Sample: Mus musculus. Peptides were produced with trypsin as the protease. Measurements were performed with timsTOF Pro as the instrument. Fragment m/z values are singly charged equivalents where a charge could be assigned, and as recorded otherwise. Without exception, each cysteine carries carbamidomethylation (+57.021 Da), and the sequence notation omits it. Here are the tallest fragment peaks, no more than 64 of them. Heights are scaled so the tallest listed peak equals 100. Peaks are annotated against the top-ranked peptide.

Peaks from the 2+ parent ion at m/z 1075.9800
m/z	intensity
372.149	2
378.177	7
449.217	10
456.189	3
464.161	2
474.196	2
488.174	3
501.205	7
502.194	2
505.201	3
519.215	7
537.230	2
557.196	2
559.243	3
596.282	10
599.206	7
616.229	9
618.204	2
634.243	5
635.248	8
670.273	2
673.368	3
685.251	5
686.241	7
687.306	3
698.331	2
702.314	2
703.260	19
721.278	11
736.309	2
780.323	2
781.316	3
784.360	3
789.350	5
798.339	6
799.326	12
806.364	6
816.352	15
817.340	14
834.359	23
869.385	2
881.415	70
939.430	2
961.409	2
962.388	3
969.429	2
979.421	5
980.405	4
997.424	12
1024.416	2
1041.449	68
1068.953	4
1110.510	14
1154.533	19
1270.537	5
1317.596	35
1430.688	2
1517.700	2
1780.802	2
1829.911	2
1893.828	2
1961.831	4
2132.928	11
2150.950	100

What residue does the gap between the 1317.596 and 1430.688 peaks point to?
Observed difference: 113.092. Matching residue: leucine or isoleucine (L/I). Residue mass: 113.084.

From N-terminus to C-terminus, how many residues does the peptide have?
19 residues.

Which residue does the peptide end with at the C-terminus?
Lysine (K).

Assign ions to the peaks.
| m/z | ion |
|---|---|
| 378.177 | y3 +CAK |
| 449.217 | y4 +A |
| 596.282 | y5 +F |
| 784.360 | y7 +ST |
| 881.415 | y8 +P |
| 1041.449 | y9 +C |
| 1154.533 | y10 +I |
| 1317.596 | y11 +Y |
| 1430.688 | y12 +I |
| 1517.700 | y13 +S |
| 1893.828 | y16 +NFD |
| 372.149 | b4 |
| 519.215 | b5 +F |
| 634.243 | b6 +D |
| 721.278 | b7 +S |
| 834.359 | b8 +I |
| 997.424 | b9 +Y |
| 1110.510 | b10 +I |
| 1270.537 | b11 +C |
| 1024.416 | y9-NH3 |
| 501.205 | b5-H2O |
| 502.194 | b5-NH3 |
| 616.229 | b6-H2O |
| 703.260 | b7-H2O |
| 816.352 | b8-H2O |
| 817.340 | b8-NH3 |
| 979.421 | b9-H2O |
| 980.405 | b9-NH3 |
| 806.364 | a8 |
| 969.429 | a9 |
| 2150.950 | parent |

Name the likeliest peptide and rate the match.
EGANFDSIYICPSTFACAK (confident)